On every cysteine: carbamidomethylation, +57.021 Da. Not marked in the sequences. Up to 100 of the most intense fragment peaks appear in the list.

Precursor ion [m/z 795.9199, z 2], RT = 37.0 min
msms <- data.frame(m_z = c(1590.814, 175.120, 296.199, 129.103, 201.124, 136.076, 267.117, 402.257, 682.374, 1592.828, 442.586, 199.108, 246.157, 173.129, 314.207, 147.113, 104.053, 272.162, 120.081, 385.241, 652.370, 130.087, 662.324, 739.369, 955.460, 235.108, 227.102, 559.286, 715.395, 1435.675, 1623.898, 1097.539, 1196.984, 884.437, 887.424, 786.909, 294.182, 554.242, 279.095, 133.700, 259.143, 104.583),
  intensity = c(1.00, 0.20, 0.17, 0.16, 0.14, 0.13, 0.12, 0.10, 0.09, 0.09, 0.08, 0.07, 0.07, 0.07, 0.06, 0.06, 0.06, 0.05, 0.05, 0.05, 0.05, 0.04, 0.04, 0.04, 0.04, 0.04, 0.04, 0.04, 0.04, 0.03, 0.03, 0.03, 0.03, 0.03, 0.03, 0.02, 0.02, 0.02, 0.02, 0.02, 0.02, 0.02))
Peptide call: ISLAYAAGEPTDARR
Chance of being right: 99%
Chemical formula: C68H111N21O23
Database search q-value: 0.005
Protein match: 2-hydroxyacyl-CoA dehydratase subunit D (fldB, A0A0B7GS50)
Protein positions: 103-117
Order not shown by the fragments: Y5-E9, P10-D12, A13-R14
What each peak is: 136.076 -> immonium Y | 173.129 -> a2 | 175.120 -> y1 | 201.124 -> b2 | 272.162 -> internal-SLA | 296.199 -> b3-H2O | 314.207 -> b3 | 385.241 -> b4 | 402.257 -> y3 | 715.395 -> y6 | 739.369 -> y14^2 | 786.909 -> precursor-H2O^2 | 884.437 -> y8-NH3 | 955.460 -> y9-NH3 | 1590.814 -> precursor

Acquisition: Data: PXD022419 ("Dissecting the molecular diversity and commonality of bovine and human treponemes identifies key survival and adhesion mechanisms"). Sample details: material: cell pellet. Peptides were generated by digestion with trypsin. Spectrometer: Q Exactive.